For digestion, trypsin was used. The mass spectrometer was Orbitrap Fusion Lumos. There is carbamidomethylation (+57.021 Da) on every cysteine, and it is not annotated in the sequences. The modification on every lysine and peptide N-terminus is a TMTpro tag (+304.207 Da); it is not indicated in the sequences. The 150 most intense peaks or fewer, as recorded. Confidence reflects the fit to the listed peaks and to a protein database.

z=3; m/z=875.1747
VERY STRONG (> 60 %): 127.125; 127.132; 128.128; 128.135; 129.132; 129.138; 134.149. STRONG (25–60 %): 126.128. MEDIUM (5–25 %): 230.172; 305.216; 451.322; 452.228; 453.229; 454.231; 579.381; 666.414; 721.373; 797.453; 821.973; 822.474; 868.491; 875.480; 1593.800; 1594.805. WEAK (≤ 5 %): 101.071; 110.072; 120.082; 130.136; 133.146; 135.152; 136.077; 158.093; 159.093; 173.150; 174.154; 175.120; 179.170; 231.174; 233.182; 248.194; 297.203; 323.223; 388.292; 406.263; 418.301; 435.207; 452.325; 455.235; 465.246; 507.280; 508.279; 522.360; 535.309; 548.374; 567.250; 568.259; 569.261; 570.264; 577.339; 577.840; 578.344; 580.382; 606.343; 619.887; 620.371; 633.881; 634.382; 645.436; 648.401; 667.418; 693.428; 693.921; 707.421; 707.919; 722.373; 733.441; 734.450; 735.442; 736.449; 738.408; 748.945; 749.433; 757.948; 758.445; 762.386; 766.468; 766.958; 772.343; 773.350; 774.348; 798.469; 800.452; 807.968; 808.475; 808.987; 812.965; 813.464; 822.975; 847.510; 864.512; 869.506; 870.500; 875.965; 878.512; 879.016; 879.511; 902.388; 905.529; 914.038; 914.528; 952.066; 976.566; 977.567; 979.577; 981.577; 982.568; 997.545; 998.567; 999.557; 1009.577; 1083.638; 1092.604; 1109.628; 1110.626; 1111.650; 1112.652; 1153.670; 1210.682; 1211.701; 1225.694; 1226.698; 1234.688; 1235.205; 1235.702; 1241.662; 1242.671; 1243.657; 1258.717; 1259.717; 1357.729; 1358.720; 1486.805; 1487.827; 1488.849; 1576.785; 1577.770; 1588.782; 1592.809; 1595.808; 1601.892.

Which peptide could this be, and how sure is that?
TEADKLFTQLAMSGAK [99%]

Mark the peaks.
101.071 is imm(Q), 120.082 is imm(F), 126.128 is tag reporter, 127.125 is tag reporter, 127.132 is tag reporter, 128.128 is tag reporter, 128.135 is tag reporter, 129.132 is tag reporter, 129.138 is tag reporter, 130.136 is tag reporter, 133.146 is tag reporter, 134.149 is tag reporter, 135.152 is tag reporter, 305.216 is tag ion, 406.263 is b1, 451.322 is y1, 452.325 is y1 isotope, 522.360 is y2, 535.309 is b2, 577.339 is b5^2+, 577.840 is b5^2+ isotope, 578.344 is b5^2+ 2nd isotope, 579.381 is y3, 580.382 is y3 isotope, 606.343 is b3, 633.881 is b6^2+, 634.382 is b6^2+ isotope, 648.401 is y4-H2O, 666.414 is y4, 667.418 is y4 isotope, 707.421 is b7^2+, 707.919 is b7^2+ isotope, 721.373 is b4, 722.373 is b4 isotope, 748.945 is b8-H2O^2+, 749.433 is b8-NH3^2+, 757.948 is b8^2+, 758.445 is b8^2+ isotope, 797.453 is y5, 812.965 is b9-H2O^2+, 813.464 is b9-NH3^2+, 821.973 is b9^2+, 822.474 is b9^2+ isotope, 822.975 is b9^2+ 2nd isotope, 868.491 is y6, 869.506 is prec-NH3^3+, 878.512 is b10^2+, 879.016 is b10^2+ isotope, 879.511 is b10^2+ 2nd isotope, 905.529 is b11-NH3^2+, 914.038 is b11^2+, 952.066 is y12^2+, 981.577 is y7, 1009.577 is y13^2+, 1092.604 is y8-NH3, 1109.628 is y8, 1110.626 is y8 isotope, 1153.670 is b5, 1210.682 is y9, 1357.729 is y10